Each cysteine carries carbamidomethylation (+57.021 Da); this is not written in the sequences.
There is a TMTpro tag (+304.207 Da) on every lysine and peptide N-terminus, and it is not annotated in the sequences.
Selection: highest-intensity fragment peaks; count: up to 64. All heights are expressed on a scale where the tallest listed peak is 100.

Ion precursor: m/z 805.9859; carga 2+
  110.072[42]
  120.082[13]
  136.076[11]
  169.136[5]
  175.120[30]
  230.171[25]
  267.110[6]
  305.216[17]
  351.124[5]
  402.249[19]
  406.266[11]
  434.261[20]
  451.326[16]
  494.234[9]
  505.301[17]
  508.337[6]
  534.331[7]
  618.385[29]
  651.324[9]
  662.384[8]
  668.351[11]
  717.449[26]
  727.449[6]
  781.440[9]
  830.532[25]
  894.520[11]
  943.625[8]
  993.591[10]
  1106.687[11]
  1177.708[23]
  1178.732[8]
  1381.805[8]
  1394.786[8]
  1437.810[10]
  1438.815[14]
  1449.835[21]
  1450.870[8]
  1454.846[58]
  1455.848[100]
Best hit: EALVILHENIR, probability 99%
Backbone bonds with an ion: 9 of 10
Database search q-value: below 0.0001
Protein's organism: Mus musculus
Precursor neutral mass: 1609.957 Da
Order not fixed by the main ion series: H7-E8
Fragment assignments:
  110.072[42] immonium H
  120.082[13] ?
  136.076[11] ?
  169.136[5] ?
  175.120[30] y1
  230.171[25] ?
  267.110[6] internal-HE
  305.216[17] whole tag
  351.124[5] ?
  402.249[19] y3
  406.266[11] a1
  434.261[20] b1
  451.326[16] ?
  494.234[9] ?
  505.301[17] b2
  508.337[6] ?
  534.331[7] ?
  618.385[29] b3
  651.324[9] y5-NH3
  662.384[8] b9++
  668.351[11] y5
  717.449[26] b4
  727.449[6] ?
  781.440[9] y6
  830.532[25] b5
  894.520[11] y7
  943.625[8] b6
  993.591[10] y8
  1106.687[11] y9
  1177.708[23] y10
  1178.732[8] ?
  1381.805[8] ?
  1394.786[8] ?
  1437.810[10] ?
  1438.815[14] ?
  1449.835[21] ?
  1450.870[8] ?
  1454.846[58] ?
  1455.848[100] ?

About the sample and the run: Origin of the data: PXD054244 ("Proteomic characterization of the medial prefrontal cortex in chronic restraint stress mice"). Organism of origin: Mus musculus. The sample: material: medial prefrontal cortex. Cleaved with trypsin. The mass spectrometer used for acquisition was Orbitrap Fusion Lumos.